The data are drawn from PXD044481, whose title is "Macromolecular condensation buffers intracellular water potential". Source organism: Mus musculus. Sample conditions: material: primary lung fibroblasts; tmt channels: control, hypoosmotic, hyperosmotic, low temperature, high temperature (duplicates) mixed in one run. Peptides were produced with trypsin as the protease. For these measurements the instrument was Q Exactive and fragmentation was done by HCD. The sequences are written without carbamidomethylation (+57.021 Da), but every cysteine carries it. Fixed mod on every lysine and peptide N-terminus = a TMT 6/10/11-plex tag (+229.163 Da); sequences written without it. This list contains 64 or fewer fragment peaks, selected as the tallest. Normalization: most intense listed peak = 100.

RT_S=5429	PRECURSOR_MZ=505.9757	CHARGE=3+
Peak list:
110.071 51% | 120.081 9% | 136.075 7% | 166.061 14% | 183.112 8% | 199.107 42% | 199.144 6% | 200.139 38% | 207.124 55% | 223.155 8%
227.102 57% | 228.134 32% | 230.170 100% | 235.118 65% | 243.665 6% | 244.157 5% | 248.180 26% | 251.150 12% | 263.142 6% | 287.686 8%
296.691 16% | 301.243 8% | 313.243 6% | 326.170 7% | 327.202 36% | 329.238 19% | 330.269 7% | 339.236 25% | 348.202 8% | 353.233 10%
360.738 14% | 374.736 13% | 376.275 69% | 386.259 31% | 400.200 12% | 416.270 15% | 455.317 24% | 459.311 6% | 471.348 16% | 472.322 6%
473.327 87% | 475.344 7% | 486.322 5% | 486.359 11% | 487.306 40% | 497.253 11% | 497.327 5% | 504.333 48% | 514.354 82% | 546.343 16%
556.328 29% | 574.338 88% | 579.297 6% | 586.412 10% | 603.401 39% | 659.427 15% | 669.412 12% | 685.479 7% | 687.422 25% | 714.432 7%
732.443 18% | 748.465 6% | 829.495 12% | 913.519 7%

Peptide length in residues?
Number of residues: 10.

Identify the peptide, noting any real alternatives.
VSASIPEVQK - firm, 99%

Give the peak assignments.
230.170 cleaved tag, 574.338 b4+, 376.275 y1+, 504.333 y2+, 487.306 b3+, 603.401 y3+, 556.328 b4-H2O+, 687.422 b5+, 329.238 b1+, 732.443 y4+, 546.343 a4+, 659.427 a5+, 416.270 b2+, 669.412 b5-H2O+, 829.495 y5+, 301.243 a1+, 326.170 int. PEV, 714.432 y4-H2O+, 913.519 b7+, 459.311 a3+, 244.157 y2-NH3++, 486.322 y2-H2O+

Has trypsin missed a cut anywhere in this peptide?
Missed cleavages: none.